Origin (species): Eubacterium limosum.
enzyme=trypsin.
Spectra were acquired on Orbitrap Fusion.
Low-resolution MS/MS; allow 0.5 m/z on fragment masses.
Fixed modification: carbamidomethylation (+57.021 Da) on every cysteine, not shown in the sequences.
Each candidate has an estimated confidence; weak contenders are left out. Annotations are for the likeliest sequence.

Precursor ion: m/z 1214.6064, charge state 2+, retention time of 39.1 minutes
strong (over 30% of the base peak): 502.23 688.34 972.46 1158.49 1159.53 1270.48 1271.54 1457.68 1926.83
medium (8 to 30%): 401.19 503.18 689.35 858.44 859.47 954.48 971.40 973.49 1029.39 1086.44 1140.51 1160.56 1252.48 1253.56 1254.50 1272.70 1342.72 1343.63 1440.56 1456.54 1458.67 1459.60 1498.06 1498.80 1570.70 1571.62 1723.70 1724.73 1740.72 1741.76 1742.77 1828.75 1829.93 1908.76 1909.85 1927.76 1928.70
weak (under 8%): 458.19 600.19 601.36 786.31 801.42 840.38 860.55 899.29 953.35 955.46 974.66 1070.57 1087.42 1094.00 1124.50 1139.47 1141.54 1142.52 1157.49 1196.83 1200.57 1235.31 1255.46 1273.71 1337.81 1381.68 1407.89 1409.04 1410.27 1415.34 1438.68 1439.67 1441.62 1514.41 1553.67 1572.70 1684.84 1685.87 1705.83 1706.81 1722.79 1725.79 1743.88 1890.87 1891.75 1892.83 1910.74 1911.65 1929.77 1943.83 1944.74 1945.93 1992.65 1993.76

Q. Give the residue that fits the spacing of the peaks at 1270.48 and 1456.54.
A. The two peaks differ by 186.06; this matches tryptophan (W), residue mass 186.08.

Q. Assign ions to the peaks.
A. 401.19: y3 +PER, 502.23: y4 +T, 601.36: y5 +V, 688.34: y6 +S, 801.42: y7 +L, 972.46: y9 +NG, 1158.49: y10 +W, 1271.54: y11 +I, 1342.72: y12 +A, 1457.68: y13 +D, 1684.84: y15 +NI, 1828.75: y17 +SG, 1943.83: y18 +D, 1029.39: y19^2 +L, 600.19: b5, 971.40: b9, 1086.44: b10 +D, 1157.49: b11 +A, 1270.48: b12 +I, 1456.54: b13 +W, 1740.72: b16 +NGL, 1926.83: b18 +SV, 1440.56: y13-NH3, 953.35: b9-H2O, 1139.47: b11-H2O, 1252.48: b12-H2O, 1438.68: b13-H2O, 1722.79: b16-H2O, 1908.76: b18-H2O, 1909.85: b18-NH3, 858.44: y8 or b8, 954.48: b9-NH3 or y9-H2O, 1140.51: b11-NH3 or y10-H2O, 1570.70: b14 or y14, 1723.70: b16-NH3 or y16-H2O, 503.18: y4 M+1, 689.35: y6 M+1, 973.49: y9 M+1, 1087.42: b10 M+1, 1159.53: y10 M+1, 1272.70: y11 M+1, 1343.63: y12 M+1, 1441.62: y13-NH3 M+1, 1458.67: y13 M+1, 1685.87: y15 M+1, 1829.93: y17 M+1, 1910.74: b18-NH3 M+1, 1927.76: b18 M+1, 1944.74: y18 M+1

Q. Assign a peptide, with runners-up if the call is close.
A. ELELDSGNIDAIWNGLSVTPER, 0.99